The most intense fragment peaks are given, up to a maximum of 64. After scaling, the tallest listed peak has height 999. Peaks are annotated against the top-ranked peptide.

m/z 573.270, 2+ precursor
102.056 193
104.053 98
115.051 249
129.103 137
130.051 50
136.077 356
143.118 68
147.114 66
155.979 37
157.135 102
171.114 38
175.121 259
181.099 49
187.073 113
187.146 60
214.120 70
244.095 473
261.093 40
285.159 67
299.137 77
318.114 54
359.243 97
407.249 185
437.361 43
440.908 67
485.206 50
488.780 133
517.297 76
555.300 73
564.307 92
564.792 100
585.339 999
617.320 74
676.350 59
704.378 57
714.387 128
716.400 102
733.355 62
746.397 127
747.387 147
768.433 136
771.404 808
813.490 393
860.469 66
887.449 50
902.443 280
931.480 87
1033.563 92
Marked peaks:
y1	175.121
y3	359.243
y5	585.339
y6	714.387
y7	771.404
y8	902.443
b2	115.051
b3	244.095
GE internal	187.073
EM internal	261.093
GEM internal	318.114
immonium E	102.056
immonium M	104.053
Likeliest peptide: GGEMGEPEALR
ID confidence: very high, 99%
Other candidates: none
Modified residues: none
Theoretical neutral mass: 1144.5183 Da
Intensity explained: 52%
Backbone bonds with an ion: 7 of 10
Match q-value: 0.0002
Neutral mass: 1144.525 Da

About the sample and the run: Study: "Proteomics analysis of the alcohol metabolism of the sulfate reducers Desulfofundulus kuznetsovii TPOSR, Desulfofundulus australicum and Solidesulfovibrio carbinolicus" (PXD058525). The sample: material: cells; genotype: wild type; treatment: electron donor: ethanol; dose: 20 mM; medium: sulfate basal medium with cobalt and vitamin B12; time: mid-exponential phase. Digestion was done with trypsin. The fragmentation method was HCD, and the measurements were made on Orbitrap Exploris 480.